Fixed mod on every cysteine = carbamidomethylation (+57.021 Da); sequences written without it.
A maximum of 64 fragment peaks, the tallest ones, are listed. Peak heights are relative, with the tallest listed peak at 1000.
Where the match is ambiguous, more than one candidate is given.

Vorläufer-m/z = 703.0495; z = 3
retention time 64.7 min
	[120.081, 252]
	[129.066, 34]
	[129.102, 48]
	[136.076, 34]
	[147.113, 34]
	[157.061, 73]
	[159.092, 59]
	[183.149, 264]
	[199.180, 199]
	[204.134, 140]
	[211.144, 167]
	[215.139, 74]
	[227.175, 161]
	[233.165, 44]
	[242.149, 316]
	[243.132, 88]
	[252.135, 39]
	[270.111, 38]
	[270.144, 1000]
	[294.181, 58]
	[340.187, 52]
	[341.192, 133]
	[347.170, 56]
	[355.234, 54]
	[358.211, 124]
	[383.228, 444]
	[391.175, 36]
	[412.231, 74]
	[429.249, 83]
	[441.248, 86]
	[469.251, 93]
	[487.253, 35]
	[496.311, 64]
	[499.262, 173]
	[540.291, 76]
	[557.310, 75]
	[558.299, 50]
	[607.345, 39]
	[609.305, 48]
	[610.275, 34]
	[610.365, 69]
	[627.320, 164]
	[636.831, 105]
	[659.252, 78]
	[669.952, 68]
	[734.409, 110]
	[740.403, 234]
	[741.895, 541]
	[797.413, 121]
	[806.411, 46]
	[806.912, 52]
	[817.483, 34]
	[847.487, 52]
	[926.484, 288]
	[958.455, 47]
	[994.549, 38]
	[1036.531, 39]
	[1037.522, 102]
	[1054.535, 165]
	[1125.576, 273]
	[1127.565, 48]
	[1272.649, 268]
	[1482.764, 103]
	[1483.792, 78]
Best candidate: (+27.99)-QILIEPIFAQWIQSAHGK [fairly high]
Modified residues: formylation on the N-terminus
Formula: C99H151N25O26
Calculated mass: 2106.1262 Da
Mass error: +0.2 ppm
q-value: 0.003
Matched peaks: 120.081 = immonium F, 129.066 = a1, 129.102 = y1-H2O, 147.113 = y1, 157.061 = b1, 159.092 = immonium W, 183.149 = internal PI-CO, 199.180 = internal IL-CO, 204.134 = y2, 211.144 = internal PI, 215.139 = internal IE-CO, 227.175 = internal IL, 242.149 = a2, 243.132 = internal IE, 252.135 = b2-H2O, 270.144 = b2, 340.187 = internal IEP, 341.192 = y3, 347.170 = internal FAQ, 355.234 = a3, 358.211 = internal PIF, 383.228 = b3, 412.231 = y4, 429.249 = internal PIFA, 487.253 = internal EPIF, 496.311 = b4, 499.262 = y5, 557.310 = internal PIFAQ, 607.345 = b5-H2O, 609.305 = y6-H2O, 627.320 = y6, 636.831 = y11(2+), 740.403 = y7, 741.895 = y13(2+), 797.413 = y14-H2O(2+), 806.411 = y14(2+), 806.912 = y14(2+) M+1, 817.483 = b7-H2O, 926.484 = y8, 1036.531 = y9-H2O, 1037.522 = y9-NH3, 1054.535 = y9, 1125.576 = y10, 1272.649 = y11

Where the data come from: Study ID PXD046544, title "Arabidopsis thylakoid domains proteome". Sample species: Arabidopsis thaliana. Sample conditions: strain: Col-0; genotype: wild type; material: thylakoid stroma lamellae fraction. Protease: trypsin. The peptide ions were fragmented by HCD; the mass spectrometer was Q Exactive.